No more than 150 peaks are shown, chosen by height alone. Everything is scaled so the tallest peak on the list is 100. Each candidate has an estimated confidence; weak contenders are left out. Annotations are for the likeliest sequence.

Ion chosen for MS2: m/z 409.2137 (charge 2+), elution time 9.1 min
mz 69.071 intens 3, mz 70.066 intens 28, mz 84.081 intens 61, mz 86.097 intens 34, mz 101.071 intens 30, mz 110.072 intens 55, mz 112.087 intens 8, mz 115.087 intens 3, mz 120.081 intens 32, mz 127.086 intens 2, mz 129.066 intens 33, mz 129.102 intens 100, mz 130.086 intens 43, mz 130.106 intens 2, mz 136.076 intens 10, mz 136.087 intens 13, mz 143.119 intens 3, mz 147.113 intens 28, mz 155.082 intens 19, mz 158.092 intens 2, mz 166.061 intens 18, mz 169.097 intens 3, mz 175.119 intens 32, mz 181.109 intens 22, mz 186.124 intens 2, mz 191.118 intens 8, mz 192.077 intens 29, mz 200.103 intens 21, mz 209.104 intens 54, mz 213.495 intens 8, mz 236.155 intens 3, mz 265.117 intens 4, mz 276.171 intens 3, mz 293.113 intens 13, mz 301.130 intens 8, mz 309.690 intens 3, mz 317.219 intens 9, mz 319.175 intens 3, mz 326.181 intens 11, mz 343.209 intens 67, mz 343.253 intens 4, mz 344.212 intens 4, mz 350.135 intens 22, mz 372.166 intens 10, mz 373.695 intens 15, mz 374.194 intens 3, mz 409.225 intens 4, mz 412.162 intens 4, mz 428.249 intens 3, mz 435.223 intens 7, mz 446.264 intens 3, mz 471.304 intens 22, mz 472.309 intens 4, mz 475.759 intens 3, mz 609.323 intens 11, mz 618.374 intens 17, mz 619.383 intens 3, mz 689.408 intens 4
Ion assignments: [(84.081, "imm K-NH3"), (86.097, "imm L/I"), (110.072, "imm H"), (129.102, "y(1)-H2O"), (130.086, "y(1)-NH3"), (130.106, "y(1)-H2O 13C"), (136.076, "imm Y"), (147.113, "y(1)"), (181.109, "a(2)"), (209.104, "b(2)"), (317.219, "y(3)"), (350.135, "YEG internal"), (372.166, "b(3)"), (373.695, "y(6)^2+"), (374.194, "y(6)^2+ 13C"), (428.249, "y(4)-H2O"), (446.264, "y(4)"), (609.323, "y(5)")]
Likeliest peptide: AHYEGIK (very high)
PTMs: none; Share of listed intensity explained: 50%; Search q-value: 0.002; Source protein: Non-heme chloroperoxidase (SAMN04488557_2975, A0A1I7NQU7); Residues whose order the peaks leave open: G5-I6
Apparently also in the isolation window: GAAFKPAR (2+, m/z 409.24): b(2) 129.066, y(1) 175.119, b(3) 200.103, y(3) 343.209, y(4) 471.304, y(5) 618.374, y(6) 689.408

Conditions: This one is from Hyphomicrobium sp. MC8b. Differential label-free shotgun proteomics of the unsequenced dichloromethane-degrading bacterium Hyphomicrobium sp. MC8b grown with dichloromethane or methanol as sole carbon source (five biological replicates each in the study), searched against a pan-proteome database of 13 Hyphomicrobium genomes. The aim was to identify proteins needed for dichloromethane degradation, notably the DcmA dehalogenase. Conditions of this sample: strain: MC8b; material: cells; medium: mineral minimal medium; time: exponential phase; genome: PRJEB40967. The proteins underwent trypsin digestion. Instrument = Q Exactive HF.